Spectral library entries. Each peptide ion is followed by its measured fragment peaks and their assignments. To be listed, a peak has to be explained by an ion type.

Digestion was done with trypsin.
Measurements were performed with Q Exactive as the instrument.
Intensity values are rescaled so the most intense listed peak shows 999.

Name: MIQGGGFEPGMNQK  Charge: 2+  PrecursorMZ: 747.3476
(101.072, 237) immonium Q
(104.053, 109) immonium M
(120.081, 149) immonium F
(129.102, 37) y1-H2O
(130.087, 13) y1-NH3
(147.113, 43) y1
(155.081, 10) PG internal
(158.093, 10) QG-CO internal
(186.087, 59) QG internal
(217.137, 785) a2
(242.149, 57) IQ internal
(243.110, 54) NQ internal
(245.132, 127) b2
(257.161, 25) y2-H2O
(258.147, 50) y2-NH3
(275.171, 35) y2
(277.118, 40) FE internal
(300.129, 13) QGGG internal
(303.112, 11) GMN internal
(372.189, 61) y3-NH3
(373.190, 80) b3
(389.214, 119) y3
(400.166, 75) PGMN internal
(520.254, 46) y4
(528.224, 82) PGMNQ internal
(577.276, 62) y5
(616.281, 186) y12-H2O^2
(657.304, 162) y6-NH3
(674.330, 999) y6
(785.360, 82) y7-H2O
(803.371, 81) y7
(950.438, 38) y8
(1007.466, 64) y9
(1064.481, 81) y10
(1104.476, 35) y11-NH3
(1121.505, 258) y11
(1231.549, 27) y12-H2O
(1232.539, 124) y12-NH3
(1249.569, 40) y12
Confidence: 99%

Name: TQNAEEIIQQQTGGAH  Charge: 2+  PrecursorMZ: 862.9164
(101.071, 61) immonium Q
(110.072, 111) immonium H
(156.077, 445) y1
(158.093, 92) NA-CO internal
(186.088, 201) NA internal
(202.119, 79) a2
(212.104, 99) b2-H2O
(213.088, 106) b2-NH3
(227.114, 74) y2
(230.114, 999) b2
(243.109, 84) QN internal
(257.125, 64) QQ internal
(259.093, 73) EE internal
(284.136, 113) y3
(297.120, 92) NAE-H2O internal
(314.144, 57) QNA internal
(315.129, 172) NAE internal
(326.146, 49) b3-H2O
(327.128, 96) b3-NH3
(330.130, 63) AEE internal
(341.156, 299) y4
(344.156, 396) b3
(372.178, 67) EEI internal
(385.185, 51) QQQ internal
(387.200, 105) a4
(397.181, 77) b4-H2O
(398.168, 122) b4-NH3
(415.193, 331) b4
(442.204, 445) y5
(444.171, 191) NAEE internal
(526.227, 161) b5-H2O
(527.210, 108) b5-NH3
(544.234, 119) b5
(552.253, 91) y6-H2O
(553.236, 233) y6-NH3
(570.264, 182) y6
(655.265, 126) b6-H2O
(656.248, 122) b6-NH3
(673.279, 162) b6
(680.312, 104) y7-H2O
(681.296, 306) y7-NH3
(698.321, 235) y7
(768.349, 88) b7-H2O
(769.340, 102) b7-NH3
(786.360, 116) b7
(808.368, 184) y8-H2O
(809.356, 533) y8-NH3
(826.378, 314) y8
(921.451, 69) y9-H2O
(922.443, 76) y9-NH3
(939.464, 777) y9
(1052.548, 335) y10
(1163.578, 80) y11-H2O
(1164.577, 80) y11-H2O 13C
(1181.591, 327) y11
(1292.616, 61) y12-H2O
(1293.607, 62) y12-NH3
(1310.636, 285) y12
(1381.671, 139) y13
(1478.697, 81) y14-NH3
(1495.717, 207) y14
Confidence: 99%

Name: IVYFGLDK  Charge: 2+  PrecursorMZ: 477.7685
(120.081, 418) immonium F
(129.103, 209) y1-H2O
(130.087, 97) y1-NH3
(136.076, 694) immonium Y
(147.113, 249) y1
(185.165, 999) a2
(213.160, 260) b2
(244.130, 60) y2-H2O
(262.140, 346) y2
(286.142, 38) GLD internal
(318.182, 35) FGL internal
(368.161, 303) YFG internal
(375.225, 101) y3
(432.245, 438) y4
(433.207, 66) FGLD internal
(579.314, 269) y5
(742.376, 607) y6
(841.446, 158) y7
Confidence: 99%